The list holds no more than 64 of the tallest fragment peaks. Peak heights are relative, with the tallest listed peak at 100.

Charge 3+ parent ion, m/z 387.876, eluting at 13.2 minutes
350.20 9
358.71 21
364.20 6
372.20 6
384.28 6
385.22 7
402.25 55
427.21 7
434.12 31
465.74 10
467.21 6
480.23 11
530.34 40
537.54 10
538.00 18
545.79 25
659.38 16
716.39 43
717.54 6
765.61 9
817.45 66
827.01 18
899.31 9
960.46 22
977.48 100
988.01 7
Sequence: ALC(cam)TGEK(me)GVGR [0.75]; or ALC(cam)TGEKGVGR(me) [0.05]
The fragments leave the site open.
Neutral mass: 1160.606 Da
Interpreted peaks, assuming the first:
y5 530.34
y6 659.38
y7 716.39
y7²⁺ 358.71
y8 817.45
y9 977.48
y10²⁺ 545.79
b9²⁺ 465.74
y7-NH3²⁺ 350.20
y9-NH3 960.46
y9-H2O²⁺ 480.23

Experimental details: The material is from Pythium sp. PV So7. Enzyme: trypsin. Data were collected on Bruker Daltonics micrOTOF series.